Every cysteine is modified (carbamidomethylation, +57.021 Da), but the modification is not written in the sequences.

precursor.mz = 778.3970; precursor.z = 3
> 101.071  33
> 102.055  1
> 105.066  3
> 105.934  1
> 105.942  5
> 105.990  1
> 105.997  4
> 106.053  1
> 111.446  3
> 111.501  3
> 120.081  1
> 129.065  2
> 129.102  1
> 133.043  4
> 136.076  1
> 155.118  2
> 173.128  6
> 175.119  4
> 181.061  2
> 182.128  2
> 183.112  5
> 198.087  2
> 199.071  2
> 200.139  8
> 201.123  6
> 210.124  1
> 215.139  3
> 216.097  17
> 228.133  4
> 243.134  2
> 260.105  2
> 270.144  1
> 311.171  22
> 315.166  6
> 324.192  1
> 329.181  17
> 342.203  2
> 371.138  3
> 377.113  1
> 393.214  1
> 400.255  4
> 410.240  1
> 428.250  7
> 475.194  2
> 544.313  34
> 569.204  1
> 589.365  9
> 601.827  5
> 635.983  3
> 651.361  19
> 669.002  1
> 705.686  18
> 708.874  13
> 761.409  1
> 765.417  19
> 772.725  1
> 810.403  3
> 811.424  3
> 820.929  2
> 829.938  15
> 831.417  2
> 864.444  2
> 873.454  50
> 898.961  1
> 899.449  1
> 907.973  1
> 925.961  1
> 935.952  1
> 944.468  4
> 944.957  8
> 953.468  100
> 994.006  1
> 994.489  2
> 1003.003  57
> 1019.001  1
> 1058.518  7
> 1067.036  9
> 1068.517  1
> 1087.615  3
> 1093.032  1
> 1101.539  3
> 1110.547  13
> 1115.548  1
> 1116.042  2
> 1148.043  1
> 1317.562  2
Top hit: ISQVCSELDVDGLRGDIVTTR (prob. 0.99)
Chemical formula: C96H165N29O36S
Theoretical neutral mass: 2332.1693 Da
Bond coverage: 14 of 20
Protein's organism: Marchantia polymorpha
Precursor neutral mass: 2332.169 Da
Stretches of unproven order: G12-R14, G15-D16, I17-T20
Matched peaks:
101.07	immonium Q
102.06	immonium E
133.04	immonium C(cam)
173.13	a2
175.12	y1
183.11	b2-H2O
198.09	int SQ-H2O
200.14	int QV-CO
201.12	b2
215.14	int EL-CO
216.10	int SQ
228.13	int QV
243.13	int EL
260.11	int VC
311.17	b3-H2O
315.17	int SQV
329.18	b3
377.11	int CSE
400.26	a4
410.24	b4-H2O
428.25	b4
475.19	int SQVC
544.31	y10^2+
589.37	y5
601.83	y11^2+
651.36	y12^2+
669.00	y18^3+
708.87	y13^2+
761.41	y7
765.42	y14^2+
772.73	p-NH3^3+
820.93	y15-H2O^2+
829.94	y15^2+
864.44	y16-H2O^2+
873.45	y16^2+
944.47	y17-H2O^2+
944.96	y17-NH3^2+
953.47	y17^2+
994.01	y18-H2O^2+
994.49	y18-NH3^2+
1003.00	y18^2+
1058.52	y19-NH3^2+
1067.04	y19^2+
1087.62	y10
1101.54	y20-H2O^2+
1110.55	y20^2+

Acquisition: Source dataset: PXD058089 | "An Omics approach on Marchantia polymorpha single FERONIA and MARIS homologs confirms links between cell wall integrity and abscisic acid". The sample derives from Marchantia polymorpha. Conditions of this sample: run type: fraction series; material: thallus with rhizoids; pooled conditions: Tak-1, Tak-2, Mpfer-1, Mpmri-1; extract: strong cation exchange fractionation; fraction: SCX fraction 7. Proteins were subjected to digestion with trypsin. The peptide ions were fragmented by HCD; the mass spectrometer was Q Exactive Plus.